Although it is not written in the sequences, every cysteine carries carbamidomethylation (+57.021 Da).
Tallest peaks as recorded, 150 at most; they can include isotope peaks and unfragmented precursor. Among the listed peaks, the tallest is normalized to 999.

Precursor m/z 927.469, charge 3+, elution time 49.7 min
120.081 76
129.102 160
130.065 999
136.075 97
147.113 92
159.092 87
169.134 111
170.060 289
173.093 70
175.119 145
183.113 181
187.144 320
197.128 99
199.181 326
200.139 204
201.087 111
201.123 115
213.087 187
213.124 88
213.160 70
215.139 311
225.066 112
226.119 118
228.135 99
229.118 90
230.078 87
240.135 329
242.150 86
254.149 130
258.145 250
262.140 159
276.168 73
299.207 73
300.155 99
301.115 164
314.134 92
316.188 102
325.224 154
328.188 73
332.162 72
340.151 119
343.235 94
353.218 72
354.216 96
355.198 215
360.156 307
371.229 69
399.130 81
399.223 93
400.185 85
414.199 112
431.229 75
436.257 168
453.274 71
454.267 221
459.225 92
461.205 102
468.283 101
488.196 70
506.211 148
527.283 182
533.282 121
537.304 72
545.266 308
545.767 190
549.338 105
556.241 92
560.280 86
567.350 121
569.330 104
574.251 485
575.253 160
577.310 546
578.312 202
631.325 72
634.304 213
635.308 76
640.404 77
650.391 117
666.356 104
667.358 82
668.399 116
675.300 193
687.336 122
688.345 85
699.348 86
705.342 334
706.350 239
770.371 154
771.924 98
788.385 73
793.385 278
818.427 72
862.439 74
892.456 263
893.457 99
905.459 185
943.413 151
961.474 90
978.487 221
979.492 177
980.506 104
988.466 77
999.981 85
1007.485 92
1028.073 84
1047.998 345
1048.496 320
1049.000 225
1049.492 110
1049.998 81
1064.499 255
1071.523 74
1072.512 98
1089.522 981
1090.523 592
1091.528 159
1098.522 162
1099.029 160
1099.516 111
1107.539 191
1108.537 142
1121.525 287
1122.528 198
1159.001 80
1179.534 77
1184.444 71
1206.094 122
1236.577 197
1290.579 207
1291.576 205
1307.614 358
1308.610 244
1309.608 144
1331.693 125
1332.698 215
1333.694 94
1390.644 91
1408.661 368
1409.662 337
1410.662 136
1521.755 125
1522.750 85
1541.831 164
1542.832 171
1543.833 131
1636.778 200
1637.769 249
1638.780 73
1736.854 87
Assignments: 147.113 -> y1 +K, 262.140 -> y2 +D, 506.211 -> y4 +DE, 634.304 -> y5 +K, 705.342 -> y6 +A, 818.427 -> y7 +I, 905.459 -> y8 +S, 1107.539 -> y9 +W(ox), 1236.577 -> y10 +E, 1307.614 -> y11 +A, 1408.661 -> y12 +T, 1521.755 -> y13 +I, 1636.778 -> y14 +D, 1047.998 -> y18++, 1098.522 -> y19++ +T, 258.145 -> b3 +VGT, 371.229 -> b4 +L, 488.196 -> y4-H2O, 687.336 -> y6-H2O, 1089.522 -> y9-H2O, 545.266 -> y9-H2O++, 1290.579 -> y11-NH3, 1390.644 -> y12-H2O, 240.135 -> b3-H2O, 353.218 -> b4-H2O, 454.267 -> b5-H2O, 567.350 -> b6-H2O, 668.399 -> b7-H2O, 129.102 -> a2, 343.235 -> a4, 314.134 -> TPD internal, 316.188 -> TLT internal, 328.188 -> VDI internal, 360.156 -> PDF internal, 459.225 -> PDFV internal, 461.205 -> TPDF internal, 574.251 -> PDFVD internal, 120.081 -> F immonium, 159.092 -> W immonium, 545.767 -> y9-H2O++ isotope, 575.253 -> PDFVD internal isotope, 635.308 -> y5 isotope, 688.345 -> y6-H2O isotope, 706.350 -> y6 isotope, 1048.496 -> y18++ isotope, 1049.000 -> y18++ 2nd isotope, 1090.523 -> y9-H2O isotope, 1091.528 -> y9-H2O 2nd isotope, 1099.029 -> y19++ isotope, 1108.537 -> y9 isotope, 1291.576 -> y11-NH3 isotope, 1308.610 -> y11 isotope, 1309.608 -> y11 2nd isotope, 1409.662 -> y12 isotope, 1410.662 -> y12 2nd isotope, 1522.750 -> y13 isotope, 1637.769 -> y14 isotope, 1638.780 -> y14 2nd isotope
Rank 1: VGTLTLTPDFVDITAEW(ox)SIAKDEDK [very likely]
Formula: C124H194N28O44; Theoretical neutral mass: 2779.3804 Da; Matched intensity: 47%; Bonds covered: 17 of 24; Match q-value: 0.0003; Neutral mass: 2779.385 Da; Residues the ladder does not order: V1-T3, T5-L6, P8-V11, D22-E23

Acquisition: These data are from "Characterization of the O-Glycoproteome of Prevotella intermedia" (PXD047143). The material is from Prevotella intermedia ATCC 25611 = DSM 20706. The protease used was trypsin. Measurements were performed with Orbitrap Fusion Lumos as the instrument.